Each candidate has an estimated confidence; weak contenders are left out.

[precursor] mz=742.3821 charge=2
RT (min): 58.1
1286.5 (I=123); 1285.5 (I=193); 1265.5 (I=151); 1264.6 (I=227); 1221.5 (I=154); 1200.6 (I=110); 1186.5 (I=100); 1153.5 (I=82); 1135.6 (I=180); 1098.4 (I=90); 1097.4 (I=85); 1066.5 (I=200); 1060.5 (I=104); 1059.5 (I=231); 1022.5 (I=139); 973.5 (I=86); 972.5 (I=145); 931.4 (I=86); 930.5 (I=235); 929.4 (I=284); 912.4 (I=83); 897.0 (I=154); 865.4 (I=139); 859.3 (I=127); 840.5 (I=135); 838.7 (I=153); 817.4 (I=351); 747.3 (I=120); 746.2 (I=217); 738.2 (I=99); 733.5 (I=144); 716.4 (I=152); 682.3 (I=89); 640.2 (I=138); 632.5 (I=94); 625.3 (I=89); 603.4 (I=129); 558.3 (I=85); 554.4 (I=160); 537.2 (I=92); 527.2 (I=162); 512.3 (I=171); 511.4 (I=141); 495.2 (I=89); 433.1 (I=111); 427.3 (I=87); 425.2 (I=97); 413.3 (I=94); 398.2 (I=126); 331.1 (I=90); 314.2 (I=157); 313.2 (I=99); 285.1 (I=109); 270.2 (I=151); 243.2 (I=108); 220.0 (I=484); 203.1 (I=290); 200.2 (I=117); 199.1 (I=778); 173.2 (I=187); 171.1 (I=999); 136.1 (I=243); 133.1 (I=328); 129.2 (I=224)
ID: VVANQIIHM[Oxidation]LESN
Estimated confidence: secure
Modified residues: oxidation on M9; Molecular formula: C63H106N18O21S; Precursor error: -0.3 ppm; Share of listed intensity explained: 47%; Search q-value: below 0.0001; Neutral mass: 1482.750 Da; Residues the ladder does not order: N4-Q5, H8-M9
Fragment ions:
1286.5 (I=123) = y11 M+1; 1285.5 (I=193) = y11; 1265.5 (I=151) = b11 M+1; 1264.6 (I=227) = b11; 1221.5 (I=154) = ?; 1200.6 (I=110) = ?; 1186.5 (I=100) = ?; 1153.5 (I=82) = ?; 1135.6 (I=180) = b10; 1098.4 (I=90) = ?; 1097.4 (I=85) = ?; 1066.5 (I=200) = ?; 1060.5 (I=104) = ?; 1059.5 (I=231) = ?; 1022.5 (I=139) = b9; 973.5 (I=86) = y8 M+1; 972.5 (I=145) = y8; 931.4 (I=86) = ?; 930.5 (I=235) = ?; 929.4 (I=284) = ?; 912.4 (I=83) = ?; 897.0 (I=154) = ?; 865.4 (I=139) = ?; 859.3 (I=127) = y7; 840.5 (I=135) = ?; 838.7 (I=153) = ?; 817.4 (I=351) = ?; 747.3 (I=120) = y6 M+1; 746.2 (I=217) = y6; 738.2 (I=99) = ?; 733.5 (I=144) = precursor-H2O 2+; 716.4 (I=152) = ?; 682.3 (I=89) = ?; 640.2 (I=138) = ?; 632.5 (I=94) = ?; 625.3 (I=89) = b6; 603.4 (I=129) = ?; 558.3 (I=85) = ?; 554.4 (I=160) = ?; 537.2 (I=92) = ?; 527.2 (I=162) = ?; 512.3 (I=171) = b5; 511.4 (I=141) = ?; 495.2 (I=89) = b5-NH3; 433.1 (I=111) = ?; 427.3 (I=87) = ?; 425.2 (I=97) = ?; 413.3 (I=94) = ?; 398.2 (I=126) = ?; 331.1 (I=90) = ?; 314.2 (I=157) = ?; 313.2 (I=99) = ?; 285.1 (I=109) = ?; 270.2 (I=151) = b3; 243.2 (I=108) = ?; 220.0 (I=484) = y2; 203.1 (I=290) = y2-NH3; 200.2 (I=117) = ?; 199.1 (I=778) = b2; 173.2 (I=187) = ?; 171.1 (I=999) = a2; 136.1 (I=243) = ?; 133.1 (I=328) = y1; 129.2 (I=224) = ?

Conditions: Digestion protease: trypsin. The measurements used Orbitrap Fusion as the mass spectrometer and HCD for fragmentation. Low-resolution MS/MS; allow 0.5 m/z on fragment masses.